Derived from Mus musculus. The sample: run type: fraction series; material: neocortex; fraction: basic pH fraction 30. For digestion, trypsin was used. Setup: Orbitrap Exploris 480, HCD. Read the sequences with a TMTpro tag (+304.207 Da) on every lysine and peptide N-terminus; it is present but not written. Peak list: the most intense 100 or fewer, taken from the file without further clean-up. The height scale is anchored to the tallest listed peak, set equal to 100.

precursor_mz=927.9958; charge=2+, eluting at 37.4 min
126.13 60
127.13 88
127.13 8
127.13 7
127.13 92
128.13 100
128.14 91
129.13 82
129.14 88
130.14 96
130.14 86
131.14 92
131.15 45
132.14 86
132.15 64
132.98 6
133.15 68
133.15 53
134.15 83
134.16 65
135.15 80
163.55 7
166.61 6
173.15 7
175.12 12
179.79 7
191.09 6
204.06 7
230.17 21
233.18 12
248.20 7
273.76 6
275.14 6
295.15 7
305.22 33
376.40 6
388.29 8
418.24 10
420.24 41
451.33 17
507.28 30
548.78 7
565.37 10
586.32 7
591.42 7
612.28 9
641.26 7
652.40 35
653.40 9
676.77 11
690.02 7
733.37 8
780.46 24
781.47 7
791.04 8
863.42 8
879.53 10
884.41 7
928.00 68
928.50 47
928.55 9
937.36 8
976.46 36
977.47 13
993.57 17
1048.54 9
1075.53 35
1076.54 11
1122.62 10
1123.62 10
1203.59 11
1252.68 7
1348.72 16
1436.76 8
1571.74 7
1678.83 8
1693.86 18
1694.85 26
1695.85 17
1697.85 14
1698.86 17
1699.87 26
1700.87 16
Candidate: DSPEENVQSNK
Chance of being right: 99%
Elemental formula: C65[13C]14H129N17[15N]4O29
Matched intensity: 83%
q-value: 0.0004
Explained peaks: {"128.13": "reporter ion", "130.14": "reporter ion", "131.14": "reporter ion", "127.13": "reporter ion", "128.14": "reporter ion", "129.14": "reporter ion", "127.13": "reporter ion", "130.14": "reporter ion", "132.14": "reporter ion", "134.15": "reporter ion", "129.13": "reporter ion", "135.15": "reporter ion", "133.15": "reporter ion", "928.00": "p^2", "134.16": "reporter ion", "132.15": "reporter ion", "126.13": "reporter ion", "133.15": "reporter ion", "928.50": "p^2+i", "131.15": "reporter ion", "420.24": "b1", "976.46": "b6", "1075.53": "b7", "652.40": "y3", "305.22": "intact tag", "507.28": "b2", "780.46": "y4", "451.33": "y1", "993.57": "y6", "1348.72": "y9", "977.47": "b6+i", "1203.59": "b8", "1076.54": "b7+i", "1123.62": "y7+i", "879.53": "y5", "565.37": "y2", "1122.62": "y7", "653.40": "y3+i", "733.37": "b4", "127.13": "reporter ion", "781.47": "y4+i", "586.32": "b3-H2O", "127.13": "reporter ion"}